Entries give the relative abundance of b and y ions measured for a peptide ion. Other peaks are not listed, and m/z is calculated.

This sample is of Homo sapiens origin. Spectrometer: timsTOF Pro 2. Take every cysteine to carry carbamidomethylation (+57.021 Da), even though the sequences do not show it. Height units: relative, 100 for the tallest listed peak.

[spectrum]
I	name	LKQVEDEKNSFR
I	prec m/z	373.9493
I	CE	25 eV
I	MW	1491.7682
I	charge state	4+
| m/e | height (%) | annotation |
| --- | --- | --- |
| 322.187 | 67 | y2+ |
| 326.182 | 28 | y5++ |
| 409.219 | 50 | y3+ |
| 448.217 | 100 | y7++ |
| 523.262 | 38 | y4+ |
| 651.357 | 55 | y5+ |
| 780.400 | 26 | y6+ |
| 895.427 | 26 | y7+ |

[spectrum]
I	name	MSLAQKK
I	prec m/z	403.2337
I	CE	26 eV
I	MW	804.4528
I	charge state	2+
| m/e | height (%) | annotation |
| --- | --- | --- |
| 275.208 | 35 | y2+ |
| 332.164 | 38 | b3+ |
| 403.266 | 36 | y3+ |
| 474.303 | 76 | y4+ |
| 587.388 | 53 | y5+ |
| 674.420 | 100 | y6+ |

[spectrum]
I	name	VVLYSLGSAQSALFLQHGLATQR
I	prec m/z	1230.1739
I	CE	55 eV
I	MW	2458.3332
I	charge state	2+
| m/e | height (%) | annotation |
| --- | --- | --- |
| 404.225 | 34 | y3+ |
| 475.262 | 31 | y4+ |
| 475.292 | 66 | b4+ |
| 562.324 | 31 | b5+ |
| 645.368 | 100 | y6+ |
| 675.408 | 18 | b6+ |
| 732.429 | 23 | b7+ |
| 782.427 | 20 | y7+ |
| 819.461 | 22 | b8+ |
| 1023.569 | 41 | y9+ |
| 1170.638 | 11 | y10+ |
| 1283.722 | 39 | y11+ |
| 1441.791 | 25 | y13+ |
| 1569.850 | 11 | y14+ |
| 1677.921 | 28 | b16+ |